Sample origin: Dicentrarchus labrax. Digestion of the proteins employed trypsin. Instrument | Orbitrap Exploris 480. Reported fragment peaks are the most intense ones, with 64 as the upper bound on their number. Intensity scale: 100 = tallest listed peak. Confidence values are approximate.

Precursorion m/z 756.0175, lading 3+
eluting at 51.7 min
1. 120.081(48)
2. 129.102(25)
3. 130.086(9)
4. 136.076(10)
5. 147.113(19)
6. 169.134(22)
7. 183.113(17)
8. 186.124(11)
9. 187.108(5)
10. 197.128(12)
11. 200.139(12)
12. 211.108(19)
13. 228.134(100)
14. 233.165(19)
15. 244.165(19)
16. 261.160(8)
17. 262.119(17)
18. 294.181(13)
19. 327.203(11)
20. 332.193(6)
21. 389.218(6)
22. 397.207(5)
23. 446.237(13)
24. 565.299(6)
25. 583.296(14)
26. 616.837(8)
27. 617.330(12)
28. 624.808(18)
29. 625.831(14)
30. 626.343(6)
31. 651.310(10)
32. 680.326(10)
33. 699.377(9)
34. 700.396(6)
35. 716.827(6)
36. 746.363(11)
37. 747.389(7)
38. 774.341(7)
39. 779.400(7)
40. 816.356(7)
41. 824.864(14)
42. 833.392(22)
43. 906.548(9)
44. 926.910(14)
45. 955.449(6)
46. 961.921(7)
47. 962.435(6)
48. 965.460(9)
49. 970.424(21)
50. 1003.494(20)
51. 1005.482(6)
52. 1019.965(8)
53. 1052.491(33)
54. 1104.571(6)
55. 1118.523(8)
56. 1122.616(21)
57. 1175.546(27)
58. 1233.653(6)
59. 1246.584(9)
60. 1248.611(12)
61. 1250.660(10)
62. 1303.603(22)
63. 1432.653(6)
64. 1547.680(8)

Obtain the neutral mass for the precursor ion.
2265.031 Da; that is (m/z − 1.00728) times 3.

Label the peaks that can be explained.
228.134 → b2
120.081 → F immonium
1175.546 → y11
129.102 → y1-H2O
833.392 → y7
1303.603 → y13
970.424 → y19^2
1003.494 → y9
147.113 → y1
211.108 → b2-NH3
583.296 → y5
926.910 → y18^2
824.864 → y16^2
446.237 → y4
200.139 → a2
746.363 → y6
327.203 → b3
136.076 → Y immonium
1246.584 → y12
130.086 → y1-NH3
1019.965 → y20^2
1118.523 → y10
1547.680 → y15
961.921 → y19-NH3^2
774.341 → y15^2
1432.653 → y14
716.827 → y14^2
332.193 → y3
397.207 → b4-NH3
187.108 → internal VS

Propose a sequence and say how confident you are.
LNVSGFTDEGAGDGLSYHNGQK
Posterior probability: 0.99

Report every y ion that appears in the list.
y1, y3, y4, y5, y6, y7, y9, y10, y11, y12, y13, y14, y15, y16, y18, y19 and y20.

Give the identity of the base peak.
That's b2 at m/z 228.134, in other words the first 2 residues (LN), charge 1+.

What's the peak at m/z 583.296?
At m/z 583.296: y5, corresponding to the last 5 residues (HNGQK), charge 1+.

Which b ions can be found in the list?
b2 and b3.